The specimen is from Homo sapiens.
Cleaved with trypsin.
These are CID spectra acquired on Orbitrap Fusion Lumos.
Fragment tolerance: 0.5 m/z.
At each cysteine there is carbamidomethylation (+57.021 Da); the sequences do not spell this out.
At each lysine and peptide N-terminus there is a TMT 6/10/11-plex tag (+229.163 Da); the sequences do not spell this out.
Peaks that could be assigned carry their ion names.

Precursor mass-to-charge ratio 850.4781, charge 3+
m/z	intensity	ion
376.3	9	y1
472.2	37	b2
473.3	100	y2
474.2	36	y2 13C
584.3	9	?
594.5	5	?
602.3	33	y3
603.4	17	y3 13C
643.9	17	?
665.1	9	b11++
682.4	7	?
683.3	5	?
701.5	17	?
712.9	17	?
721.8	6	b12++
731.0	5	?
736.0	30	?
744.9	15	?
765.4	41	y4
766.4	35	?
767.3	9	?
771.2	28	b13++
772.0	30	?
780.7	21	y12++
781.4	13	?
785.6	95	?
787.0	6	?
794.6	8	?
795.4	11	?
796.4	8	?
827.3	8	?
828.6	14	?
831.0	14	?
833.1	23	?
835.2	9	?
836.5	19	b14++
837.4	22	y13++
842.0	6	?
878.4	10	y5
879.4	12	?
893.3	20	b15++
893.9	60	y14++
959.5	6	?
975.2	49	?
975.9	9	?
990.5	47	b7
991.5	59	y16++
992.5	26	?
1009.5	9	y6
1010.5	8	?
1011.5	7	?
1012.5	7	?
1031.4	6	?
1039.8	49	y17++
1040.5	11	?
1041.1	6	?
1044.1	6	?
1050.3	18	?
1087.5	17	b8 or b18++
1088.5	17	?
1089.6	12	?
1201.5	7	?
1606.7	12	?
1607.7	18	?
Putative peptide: QNPPPNLPPGSLVMLYEPK [0.99]
Elemental formula: C112[13C]8H191N25[15N]2O31S
Mass error: -0.2 ppm
Backbone bonds with an ion: 13 of 18
From protein: Schlafen family member 5 (SLFN5, Q08AF3)
Position in protein: 731-749
Order not shown by the fragments: Q1-N2, P8-S11